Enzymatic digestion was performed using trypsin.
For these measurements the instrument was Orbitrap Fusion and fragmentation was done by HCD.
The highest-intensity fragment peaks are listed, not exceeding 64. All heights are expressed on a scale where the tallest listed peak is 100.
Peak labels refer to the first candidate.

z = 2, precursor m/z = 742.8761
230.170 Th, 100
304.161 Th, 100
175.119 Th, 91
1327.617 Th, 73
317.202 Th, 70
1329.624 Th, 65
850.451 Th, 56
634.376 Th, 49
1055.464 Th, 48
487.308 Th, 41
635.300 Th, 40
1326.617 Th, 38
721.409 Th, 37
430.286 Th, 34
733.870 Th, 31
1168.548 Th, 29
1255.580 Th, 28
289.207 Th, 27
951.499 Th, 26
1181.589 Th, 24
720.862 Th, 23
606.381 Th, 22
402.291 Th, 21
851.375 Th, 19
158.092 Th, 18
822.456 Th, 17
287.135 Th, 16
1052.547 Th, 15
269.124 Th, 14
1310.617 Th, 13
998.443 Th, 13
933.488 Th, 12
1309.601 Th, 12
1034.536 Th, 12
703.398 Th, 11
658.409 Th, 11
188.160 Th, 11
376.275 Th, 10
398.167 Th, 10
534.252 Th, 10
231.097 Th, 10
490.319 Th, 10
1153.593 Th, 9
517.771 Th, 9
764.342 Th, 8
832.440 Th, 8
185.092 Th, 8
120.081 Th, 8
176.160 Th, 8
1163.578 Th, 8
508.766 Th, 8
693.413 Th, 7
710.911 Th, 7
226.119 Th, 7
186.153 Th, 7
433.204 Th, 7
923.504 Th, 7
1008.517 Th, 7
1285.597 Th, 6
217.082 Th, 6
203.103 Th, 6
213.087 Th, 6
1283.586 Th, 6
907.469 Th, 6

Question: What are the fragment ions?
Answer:
* 175.12 = y1
* 304.16 = y2
* 433.20 = y3
* 534.25 = y4
* 635.30 = y5
* 764.34 = y6
* 851.38 = y7
* 998.44 = y8
* 1055.46 = y9
* 1168.55 = y10
* 317.20 = b1
* 430.29 = b2
* 487.31 = b3
* 634.38 = b4
* 721.41 = b5
* 850.45 = b6
* 951.50 = b7
* 1052.55 = b8
* 1181.59 = b9
* 158.09 = y1-NH3
* 287.14 = y2-NH3
* 703.40 = b5-H2O
* 832.44 = b6-H2O
* 933.49 = b7-H2O
* 1034.54 = b8-H2O
* 1163.58 = b9-H2O
* 289.21 = a1
* 402.29 = a2
* 606.38 = a4
* 693.41 = a5
* 822.46 = a6
* 923.50 = a7
* 1153.59 = a9
* 733.87 = parent-H2O(2+)
* 185.09 = internal TT-H2O
* 203.10 = internal TT
* 213.09 = internal ET-H2O
* 217.08 = internal SE
* 231.10 = internal ET
* 120.08 = immonium F
* 230.17 = tag ion

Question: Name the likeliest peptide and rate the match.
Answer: [+229.1629]-SLGFSETTEER, 99%

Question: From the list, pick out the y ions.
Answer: y1, y2, y3, y4, y5, y6, y7, y8, y9 and y10.

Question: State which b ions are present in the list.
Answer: b1, b2, b3, b4, b5, b6, b7, b8 and b9.